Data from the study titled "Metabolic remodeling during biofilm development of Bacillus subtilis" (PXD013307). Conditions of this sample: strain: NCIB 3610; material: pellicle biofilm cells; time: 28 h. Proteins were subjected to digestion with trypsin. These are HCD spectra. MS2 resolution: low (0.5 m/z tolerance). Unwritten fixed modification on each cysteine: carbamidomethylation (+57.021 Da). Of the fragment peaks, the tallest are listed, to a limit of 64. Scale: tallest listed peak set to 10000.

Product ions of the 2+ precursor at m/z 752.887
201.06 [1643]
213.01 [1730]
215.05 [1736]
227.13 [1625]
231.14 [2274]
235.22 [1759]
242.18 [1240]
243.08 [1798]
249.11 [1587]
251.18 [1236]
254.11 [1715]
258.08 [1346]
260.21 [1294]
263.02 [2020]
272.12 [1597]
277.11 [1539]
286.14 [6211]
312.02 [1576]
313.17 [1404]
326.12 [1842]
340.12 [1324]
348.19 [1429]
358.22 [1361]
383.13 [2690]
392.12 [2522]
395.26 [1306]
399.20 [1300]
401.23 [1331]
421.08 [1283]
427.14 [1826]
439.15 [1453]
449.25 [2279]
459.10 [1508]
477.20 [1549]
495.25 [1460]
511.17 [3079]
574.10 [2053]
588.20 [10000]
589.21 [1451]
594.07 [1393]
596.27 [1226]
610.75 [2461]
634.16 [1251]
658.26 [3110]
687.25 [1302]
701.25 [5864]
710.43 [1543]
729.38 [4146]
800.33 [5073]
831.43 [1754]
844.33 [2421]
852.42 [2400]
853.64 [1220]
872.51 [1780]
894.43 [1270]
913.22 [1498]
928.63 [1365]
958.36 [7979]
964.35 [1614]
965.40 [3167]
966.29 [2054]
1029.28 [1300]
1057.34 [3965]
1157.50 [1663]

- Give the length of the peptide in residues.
  A total of 13 residues.

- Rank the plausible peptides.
  1. SIFEDLVIPNSDR, 99%

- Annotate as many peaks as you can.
  588.20 y5; 701.25 y6; 800.33 y7; 1157.50 y10; 201.06 b2; 348.19 b3; 477.20 b4; 272.12 y2-H2O; 459.10 b4-H2O; 574.10 b5-H2O; 687.25 b6-H2O; 449.25 a4; 589.21 y5 M+1

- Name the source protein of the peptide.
  tRNA(Ile)-lysidine synthase (tilS, P37563), residues 443 to 455.

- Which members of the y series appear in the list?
  y5, y6, y7 and y10.

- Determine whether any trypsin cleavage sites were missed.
  No site was missed.